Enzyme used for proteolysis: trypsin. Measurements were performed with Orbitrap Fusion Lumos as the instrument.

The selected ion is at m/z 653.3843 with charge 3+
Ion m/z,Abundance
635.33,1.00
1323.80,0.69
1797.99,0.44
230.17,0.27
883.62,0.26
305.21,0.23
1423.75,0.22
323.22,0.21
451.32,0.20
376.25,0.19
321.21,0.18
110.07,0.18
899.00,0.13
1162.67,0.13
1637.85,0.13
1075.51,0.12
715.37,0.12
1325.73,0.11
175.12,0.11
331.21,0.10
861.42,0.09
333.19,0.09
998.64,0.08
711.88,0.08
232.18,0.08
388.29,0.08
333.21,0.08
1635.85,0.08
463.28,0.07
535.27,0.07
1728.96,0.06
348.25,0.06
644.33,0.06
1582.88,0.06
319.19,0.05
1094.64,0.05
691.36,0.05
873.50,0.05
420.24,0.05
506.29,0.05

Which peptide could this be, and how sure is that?
(+304.21)-ASGDPEVDK(+304.21)K(+304.21) 99%

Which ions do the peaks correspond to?
y1 451.32; y2 883.62; y3 998.64; y6 1323.80; y9 1582.88; b1 376.25; b2 463.28; b4 635.33; b6 861.42; b8 1075.51; a1 348.25; PEVDK(+304.21) internal 873.50; intact tag 305.21

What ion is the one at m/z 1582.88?
That peak, m/z 1582.88, is y9: the last 9 residues (SGDPEVDKK), charge 1+.

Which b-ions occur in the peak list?
b1, b2, b4, b6 and b8.

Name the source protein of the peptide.
Eukaryotic translation initiation factor 2A (Eif2a, Q8BJW6), residues 523 to 532.

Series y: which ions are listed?
y1, y2, y3, y6 and y9.